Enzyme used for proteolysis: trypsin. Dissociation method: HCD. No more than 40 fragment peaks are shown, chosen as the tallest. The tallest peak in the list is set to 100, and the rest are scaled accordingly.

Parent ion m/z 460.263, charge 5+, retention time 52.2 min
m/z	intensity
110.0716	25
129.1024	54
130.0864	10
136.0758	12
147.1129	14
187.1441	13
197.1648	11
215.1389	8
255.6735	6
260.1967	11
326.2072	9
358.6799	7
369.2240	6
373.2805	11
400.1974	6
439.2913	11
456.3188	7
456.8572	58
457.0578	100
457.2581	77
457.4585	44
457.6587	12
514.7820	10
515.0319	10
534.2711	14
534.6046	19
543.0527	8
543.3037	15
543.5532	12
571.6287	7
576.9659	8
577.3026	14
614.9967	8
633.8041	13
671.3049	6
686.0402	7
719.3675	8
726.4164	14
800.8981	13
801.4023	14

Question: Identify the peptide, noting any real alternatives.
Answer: KITLLKYFRNYMSEHLLK
Est. probability: 0.99

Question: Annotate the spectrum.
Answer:
prec-NH3^5 isotope 457.0578
prec-NH3^5 2nd isotope 457.2581
prec-NH3^5 456.8572
y1-H2O+ 129.1024
prec-NH3^5 3rd isotope 457.4585
imm(H) 110.0716
y12+++ isotope 534.6046
y1+ 147.1129
y12+++ 534.2711
y6+ 726.4164
y12++ isotope 801.4023
y13+++ isotope 577.3026
y12++ 800.8981
y3++ 187.1441
imm(Y) 136.0758
y2+ 260.1967
b4-NH3+ 439.2913
y3+ 373.2805
y1-NH3+ 130.0864
b3-NH3+ 326.2072
y13+++ 576.9659
y11++ 719.3675
y16+++ 686.0402
b4+ 456.3188
y4++ 255.6735

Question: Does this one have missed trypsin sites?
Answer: n = 3; after K1, K6 and R9.

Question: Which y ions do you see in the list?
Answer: y1, y2, y3, y4, y6, y11, y12, y13 and y16.

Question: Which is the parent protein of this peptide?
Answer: Serine/threonine-protein kinase PLK1 (PLK1, P53350), residues 475 to 492.

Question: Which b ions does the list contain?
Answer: b4.